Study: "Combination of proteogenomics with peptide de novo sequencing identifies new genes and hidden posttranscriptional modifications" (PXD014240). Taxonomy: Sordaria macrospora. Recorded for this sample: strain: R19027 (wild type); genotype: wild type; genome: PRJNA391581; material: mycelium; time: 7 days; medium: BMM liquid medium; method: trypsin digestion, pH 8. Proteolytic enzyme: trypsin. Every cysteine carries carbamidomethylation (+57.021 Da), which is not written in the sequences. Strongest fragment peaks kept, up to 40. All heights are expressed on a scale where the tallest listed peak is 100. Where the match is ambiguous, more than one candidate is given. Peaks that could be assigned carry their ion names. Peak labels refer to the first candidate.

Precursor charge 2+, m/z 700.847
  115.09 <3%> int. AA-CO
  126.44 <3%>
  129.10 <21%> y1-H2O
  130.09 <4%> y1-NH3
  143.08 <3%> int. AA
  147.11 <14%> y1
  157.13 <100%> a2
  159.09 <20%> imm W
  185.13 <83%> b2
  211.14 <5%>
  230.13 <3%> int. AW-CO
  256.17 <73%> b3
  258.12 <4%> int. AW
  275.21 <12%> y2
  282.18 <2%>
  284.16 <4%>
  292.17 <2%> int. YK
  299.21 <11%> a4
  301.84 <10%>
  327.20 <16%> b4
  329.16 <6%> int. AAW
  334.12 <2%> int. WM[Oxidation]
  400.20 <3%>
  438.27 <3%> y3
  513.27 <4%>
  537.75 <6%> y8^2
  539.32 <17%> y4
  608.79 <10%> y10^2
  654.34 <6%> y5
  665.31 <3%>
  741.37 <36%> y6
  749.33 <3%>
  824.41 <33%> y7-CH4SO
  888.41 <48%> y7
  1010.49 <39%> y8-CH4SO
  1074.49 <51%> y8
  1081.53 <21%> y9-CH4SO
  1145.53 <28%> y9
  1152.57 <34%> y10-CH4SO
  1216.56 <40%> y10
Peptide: AIAAWM[Oxidation]SDTYKK (0.99)
PTMs: oxidation on M6; Elemental formula: C63H97N15O19S; Explained intensity: 95%; Backbone bonds with an ion: 10 of 11; Source protein: G domain-containing protein (SMACR_06945, A0A8S8ZGE2); Location: 92-103